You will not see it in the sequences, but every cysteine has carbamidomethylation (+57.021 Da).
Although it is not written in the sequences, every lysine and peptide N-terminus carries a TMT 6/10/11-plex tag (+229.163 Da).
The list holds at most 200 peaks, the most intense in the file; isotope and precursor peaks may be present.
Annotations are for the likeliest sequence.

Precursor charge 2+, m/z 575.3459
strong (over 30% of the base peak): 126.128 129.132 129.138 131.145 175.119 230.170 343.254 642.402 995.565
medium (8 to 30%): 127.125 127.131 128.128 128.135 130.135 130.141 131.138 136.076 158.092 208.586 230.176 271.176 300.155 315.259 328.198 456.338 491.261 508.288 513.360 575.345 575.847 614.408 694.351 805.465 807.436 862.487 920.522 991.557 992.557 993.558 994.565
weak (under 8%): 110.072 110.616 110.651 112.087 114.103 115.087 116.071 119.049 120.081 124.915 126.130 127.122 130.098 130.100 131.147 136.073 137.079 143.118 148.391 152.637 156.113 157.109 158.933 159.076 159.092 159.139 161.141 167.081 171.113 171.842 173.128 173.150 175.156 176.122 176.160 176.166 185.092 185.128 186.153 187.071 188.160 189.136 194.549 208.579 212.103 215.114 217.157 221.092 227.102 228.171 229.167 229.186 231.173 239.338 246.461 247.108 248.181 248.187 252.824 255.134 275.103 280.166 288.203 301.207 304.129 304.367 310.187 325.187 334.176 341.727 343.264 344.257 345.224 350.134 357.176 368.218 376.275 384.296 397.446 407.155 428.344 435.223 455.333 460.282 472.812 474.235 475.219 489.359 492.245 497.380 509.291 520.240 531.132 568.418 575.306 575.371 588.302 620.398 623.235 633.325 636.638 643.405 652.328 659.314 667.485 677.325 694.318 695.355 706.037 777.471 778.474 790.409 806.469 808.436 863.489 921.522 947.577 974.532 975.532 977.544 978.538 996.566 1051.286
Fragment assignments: 112.087 [imm. R-NH3]; 126.128 [tag reporter]; 126.130 [tag reporter]; 127.122 [tag reporter]; 127.125 [tag reporter]; 127.131 [tag reporter]; 128.128 [tag reporter]; 128.135 [tag reporter]; 129.132 [tag reporter]; 129.138 [tag reporter]; 130.135 [tag reporter]; 130.141 [tag reporter]; 131.138 [tag reporter]; 131.145 [tag reporter]; 131.147 [tag reporter]; 136.076 [imm. Y]; 137.079 [imm. Y isotope]; 143.118 [internal IG-CO]; 157.109 [y1-H2O+]; 158.092 [y1-NH3+]; 159.076 [internal GE-CO]; 171.113 [internal IG]; 175.119 [y1+]; 176.122 [y1+ isotope]; 187.071 [internal GE]; 221.092 [internal YG]; 230.170 [cleaved tag]; 231.173 [cleaved tag isotope]; 271.176 [y2-NH3+]; 288.203 [y2+]; 300.155 [internal IGE]; 315.259 [a1+]; 328.198 [y3-NH3+]; 334.176 [internal YGL]; 343.254 [b1+]; 344.257 [b1+ isotope]; 345.224 [y3+]; 350.134 [internal GEY]; 407.155 [internal GEYG]; 428.344 [a2+]; 456.338 [b2+]; 491.261 [y4-NH3+]; 508.288 [y4+]; 509.291 [y4+ isotope]; 513.360 [b3+]; 575.345 [parent++]; 575.847 [parent++ isotope]; 614.408 [a4+]; 642.402 [b4+]; 643.405 [b4+ isotope]; 677.325 [y6-NH3+]; 694.351 [y6+]; 695.355 [y6+ isotope]; 777.471 [a5+]; 778.474 [a5+ isotope]; 790.409 [y7-NH3+]; 805.465 [b5+]; 806.469 [b5+ isotope]; 807.436 [y7+]; 808.436 [y7+ isotope]; 862.487 [b6+]; 863.489 [b6+ isotope]
Best candidate: LIGEYGLR
How sure: 0.99
Not ruled out: none found
Elemental formula: C50[13C]4H89N12[15N]O14
Error: +1.4 ppm
Explained intensity: 74%
Cleavages seen: 7 of 7
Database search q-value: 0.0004
From protein: Small ribosomal subunit protein uS4 (RPS9, P46781)
Location: 31-38
Organism: Homo sapiens
Neutral mass: 1148.677 Da
Residues the ladder does not order: none

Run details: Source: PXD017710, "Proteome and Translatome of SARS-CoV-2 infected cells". This one is from Homo sapiens. The sample: run type: fraction series; material: cells; fraction: 4. The protein sample was treated with trypsin for digestion. Fragmentation was carried out by HCD, with Q Exactive HF as the instrument.